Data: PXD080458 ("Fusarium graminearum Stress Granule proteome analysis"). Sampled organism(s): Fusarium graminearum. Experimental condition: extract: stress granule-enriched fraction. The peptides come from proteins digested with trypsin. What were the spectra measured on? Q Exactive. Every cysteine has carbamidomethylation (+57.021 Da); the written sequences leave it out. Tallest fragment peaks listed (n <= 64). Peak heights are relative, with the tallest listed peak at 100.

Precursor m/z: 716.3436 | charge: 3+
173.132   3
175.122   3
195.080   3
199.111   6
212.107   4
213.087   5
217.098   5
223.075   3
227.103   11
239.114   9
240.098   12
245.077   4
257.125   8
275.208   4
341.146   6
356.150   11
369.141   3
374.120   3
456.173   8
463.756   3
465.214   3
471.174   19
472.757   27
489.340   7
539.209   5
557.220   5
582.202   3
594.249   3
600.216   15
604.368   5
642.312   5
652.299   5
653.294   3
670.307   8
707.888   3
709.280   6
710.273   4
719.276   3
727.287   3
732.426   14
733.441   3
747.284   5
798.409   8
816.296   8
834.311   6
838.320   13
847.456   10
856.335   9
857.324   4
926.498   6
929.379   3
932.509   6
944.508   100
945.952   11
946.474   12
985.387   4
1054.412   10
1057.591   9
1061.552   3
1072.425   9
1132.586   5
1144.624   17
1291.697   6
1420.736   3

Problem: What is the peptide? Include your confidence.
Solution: QQPEEDEFSLPDQDTLKK
Estimated confidence: 99%
Runners-up: none in contention

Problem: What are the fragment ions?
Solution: 275.208 -> y2; 489.340 -> y4; 604.368 -> y5; 732.426 -> y6; 847.456 -> y7; 944.508 -> y8; 472.757 -> y8^2; 1057.591 -> y9; 1144.624 -> y10; 1291.697 -> y11; 1420.736 -> y12; 945.952 -> y16^2; 257.125 -> b2; 727.287 -> b6; 856.335 -> b7; 926.498 -> y8-H2O; 463.756 -> y8-H2O^2; 239.114 -> b2-H2O; 240.098 -> b2-NH3; 465.214 -> b4-H2O; 594.249 -> b5-H2O; 709.280 -> b6-H2O; 838.320 -> b7-H2O; 985.387 -> b8-H2O; 1072.425 -> b9-H2O; 213.087 -> int PD; 227.103 -> int PE; 245.077 -> int ED; 341.146 -> int PDQ; 374.120 -> int EED; 456.173 -> int PDQD; 471.174 -> int PEED; 557.220 -> int PDQDT; 600.216 -> int PEEDE; 670.307 -> int PDQDTL; 747.284 -> int PEEDEF

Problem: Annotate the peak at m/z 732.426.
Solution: Ion y6 is the peak at m/z 732.426: the last 6 residues (QDTLKK), charge 1+.

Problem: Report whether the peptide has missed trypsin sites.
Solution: 1, namely after K17.

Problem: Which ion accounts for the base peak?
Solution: The ion y8 gives the peak at m/z 944.508; it corresponds to the last 8 residues (PDQDTLKK), charge 1+.

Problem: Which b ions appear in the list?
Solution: b2, b6 and b7.